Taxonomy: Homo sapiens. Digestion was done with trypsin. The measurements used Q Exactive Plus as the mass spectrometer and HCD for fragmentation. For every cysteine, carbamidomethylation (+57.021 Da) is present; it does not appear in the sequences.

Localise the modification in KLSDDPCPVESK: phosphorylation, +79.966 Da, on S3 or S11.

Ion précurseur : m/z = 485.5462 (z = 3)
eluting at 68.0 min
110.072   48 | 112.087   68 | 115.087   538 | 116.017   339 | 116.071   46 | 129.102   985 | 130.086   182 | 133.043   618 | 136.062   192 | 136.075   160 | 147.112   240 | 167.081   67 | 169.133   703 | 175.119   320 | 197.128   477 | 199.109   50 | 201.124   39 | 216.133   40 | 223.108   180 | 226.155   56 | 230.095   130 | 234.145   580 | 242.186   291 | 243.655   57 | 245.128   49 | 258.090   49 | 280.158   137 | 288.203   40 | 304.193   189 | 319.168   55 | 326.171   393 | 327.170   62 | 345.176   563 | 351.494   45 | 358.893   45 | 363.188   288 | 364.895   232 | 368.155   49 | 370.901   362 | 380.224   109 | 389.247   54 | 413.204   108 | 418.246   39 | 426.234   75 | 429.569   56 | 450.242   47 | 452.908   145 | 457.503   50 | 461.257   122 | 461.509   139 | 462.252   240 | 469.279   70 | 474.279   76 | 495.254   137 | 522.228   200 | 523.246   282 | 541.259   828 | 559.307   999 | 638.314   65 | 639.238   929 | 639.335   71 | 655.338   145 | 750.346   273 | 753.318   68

Take y2 at 234.145, y5 at 559.307 and b5 at 639.238: this evidence fits S3 and not S11. S3 bears the modification, and the peptide is KLS(ph)DDPCPVESK.

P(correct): 99%
Fragment assignments: y1 147.112; y2 234.145; y3 363.188; y4 462.252; y5 559.307; y5 2+ 280.158; b2 242.186; b5 639.238; y1-H2O 129.102; y1-NH3 130.086; y2-H2O 216.133; y3-H2O 345.176; b4-H3PO4 426.234; b5-H3PO4 541.259; b6-H3PO4 638.314; int. PVE 326.171; int. PVES 413.204; C(cam) immonium 133.043